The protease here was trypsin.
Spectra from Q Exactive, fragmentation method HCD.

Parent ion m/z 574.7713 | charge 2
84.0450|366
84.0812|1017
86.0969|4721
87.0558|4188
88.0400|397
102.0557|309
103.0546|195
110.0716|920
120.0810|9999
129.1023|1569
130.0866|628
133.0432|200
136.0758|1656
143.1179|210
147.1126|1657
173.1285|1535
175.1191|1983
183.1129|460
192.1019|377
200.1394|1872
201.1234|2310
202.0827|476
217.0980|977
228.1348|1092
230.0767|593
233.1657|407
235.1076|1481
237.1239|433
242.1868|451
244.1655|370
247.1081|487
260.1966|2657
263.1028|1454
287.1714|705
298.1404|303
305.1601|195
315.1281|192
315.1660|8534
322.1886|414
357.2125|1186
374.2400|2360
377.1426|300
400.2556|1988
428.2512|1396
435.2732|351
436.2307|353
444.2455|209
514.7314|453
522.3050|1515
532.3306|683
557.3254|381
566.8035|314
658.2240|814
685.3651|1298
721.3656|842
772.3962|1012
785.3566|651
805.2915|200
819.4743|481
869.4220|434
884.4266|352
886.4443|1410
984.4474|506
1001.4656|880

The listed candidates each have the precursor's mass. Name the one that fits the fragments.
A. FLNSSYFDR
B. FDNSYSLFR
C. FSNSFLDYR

B, namely FDNSYSLFR.

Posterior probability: 99%
Peak assignments:
120.08 imm(F)
86.10 imm(L/I)
87.06 imm(N)
175.12 y(1)+
136.08 imm(Y)
522.31 y(4)+
235.11 a(2)+
263.10 b(2)+
886.44 y(7)+
685.37 y(5)+
772.40 y(6)+
1001.47 y(8)+
984.45 y(8)-NH3+
869.42 y(7)-NH3+
322.19 y(2)+
88.04 imm(D)
435.27 y(3)+
377.14 b(3)+
305.16 y(2)-NH3+